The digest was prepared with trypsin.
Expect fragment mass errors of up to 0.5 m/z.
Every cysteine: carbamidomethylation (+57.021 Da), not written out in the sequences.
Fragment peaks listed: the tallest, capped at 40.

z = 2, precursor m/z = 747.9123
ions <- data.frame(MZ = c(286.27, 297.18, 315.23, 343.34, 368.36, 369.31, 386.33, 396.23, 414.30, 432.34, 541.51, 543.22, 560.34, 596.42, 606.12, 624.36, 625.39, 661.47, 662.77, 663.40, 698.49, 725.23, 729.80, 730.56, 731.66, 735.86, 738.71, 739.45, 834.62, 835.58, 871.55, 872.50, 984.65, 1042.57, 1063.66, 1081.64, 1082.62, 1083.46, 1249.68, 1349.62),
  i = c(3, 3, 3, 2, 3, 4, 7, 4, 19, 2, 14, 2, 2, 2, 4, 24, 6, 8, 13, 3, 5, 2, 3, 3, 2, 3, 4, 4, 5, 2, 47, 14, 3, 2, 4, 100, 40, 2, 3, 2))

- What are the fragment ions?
  432.34: y4; 560.34: y5 +Q; 661.47: y6 +T; 871.55: y8 +PI; 984.65: y9 +L; 1081.64: y10 +P; 541.51: y10 2+; 606.12: y11 2+ +E; 662.77: y13 2+ +GG; 698.49: y14 2+ +A; 414.30: b5; 624.36: b7 +PL; 834.62: b9 +PI; 1249.68: b13; 396.23: b5-H2O; 386.33: a5; 596.42: a7; 625.39: b7 iso1; 835.58: b9 iso1; 872.50: y8 iso1; 1082.62: y10 iso1

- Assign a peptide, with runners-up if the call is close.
  1. VAGGEPLPITQGEVK [0.99]

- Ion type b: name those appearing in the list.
  b5, b7, b9 and b13.

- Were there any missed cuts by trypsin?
  None.

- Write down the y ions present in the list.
  y4, y5, y6, y8, y9, y10, y11, y13 and y14.

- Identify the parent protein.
  Methylcrotonoyl-CoA carboxylase subunit alpha, mitochondrial (CGI_10023847, K1RSA6), residues 1103 to 1117; the same sequence is also encoded elsewhere (other genes: 1).